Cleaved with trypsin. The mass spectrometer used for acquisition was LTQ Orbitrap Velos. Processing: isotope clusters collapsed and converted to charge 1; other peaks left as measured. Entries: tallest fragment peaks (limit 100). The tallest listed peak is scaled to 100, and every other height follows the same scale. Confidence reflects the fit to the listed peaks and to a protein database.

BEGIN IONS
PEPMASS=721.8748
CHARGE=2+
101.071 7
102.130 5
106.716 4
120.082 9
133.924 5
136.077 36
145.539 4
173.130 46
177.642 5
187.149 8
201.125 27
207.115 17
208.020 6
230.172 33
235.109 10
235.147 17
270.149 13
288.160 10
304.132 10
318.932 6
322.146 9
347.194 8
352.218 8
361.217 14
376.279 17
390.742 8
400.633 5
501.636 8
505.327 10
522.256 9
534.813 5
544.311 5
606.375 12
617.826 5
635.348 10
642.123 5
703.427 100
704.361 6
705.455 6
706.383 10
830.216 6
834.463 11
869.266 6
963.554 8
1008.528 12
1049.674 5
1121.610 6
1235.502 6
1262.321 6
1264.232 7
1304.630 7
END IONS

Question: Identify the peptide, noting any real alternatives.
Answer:
1. TVSFSSMPTEK[TMT6plex] | almost certain

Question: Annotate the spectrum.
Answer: {"120.082": "F immonium", "173.130": "a2+", "201.125": "b2+", "207.115": "int SF-CO", "230.172": "cleaved tag", "235.109": "int SF", "270.149": "b3-H2O+", "288.160": "b3+", "304.132": "int SFS-H2O", "322.146": "int SFS", "376.279": "y1+", "505.327": "y2+", "522.256": "b5+", "606.375": "y3+", "703.427": "y4+", "834.463": "y5+", "1008.528": "y7+"}

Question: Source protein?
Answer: Inactive phospholipase C-like protein 2 (Plcl2, Q8K394), residues 122 to 132.

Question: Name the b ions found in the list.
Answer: b2, b3 and b5.